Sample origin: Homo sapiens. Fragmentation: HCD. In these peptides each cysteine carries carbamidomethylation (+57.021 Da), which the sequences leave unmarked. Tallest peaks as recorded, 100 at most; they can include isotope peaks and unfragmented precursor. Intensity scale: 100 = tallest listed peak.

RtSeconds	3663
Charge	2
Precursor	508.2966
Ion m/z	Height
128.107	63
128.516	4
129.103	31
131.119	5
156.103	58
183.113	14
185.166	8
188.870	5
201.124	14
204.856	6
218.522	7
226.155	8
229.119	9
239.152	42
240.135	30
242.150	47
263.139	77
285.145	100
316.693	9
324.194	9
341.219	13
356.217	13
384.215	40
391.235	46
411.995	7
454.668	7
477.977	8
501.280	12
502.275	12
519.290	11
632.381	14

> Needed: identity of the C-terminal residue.
Phenylalanine (F)

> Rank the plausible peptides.
#1 (ac)-IEVLQKPF [confident]

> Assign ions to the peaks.
128.107 [a1], 156.103 [b1], 201.124 [int(EV-CO)], 226.155 [int(KP)], 229.119 [int(EV)], 242.150 [int(LQ)], 263.139 [y2], 285.145 [b2], 316.693 [y5^2+], 341.219 [int(VLQ)], 356.217 [a3], 384.215 [b3], 391.235 [y3], 501.280 [y4-H2O], 502.275 [y4-NH3], 519.290 [y4], 632.381 [y5]

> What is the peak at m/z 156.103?
Assignment for m/z 156.103: b1, i.e. the first residue (I), charge 1+.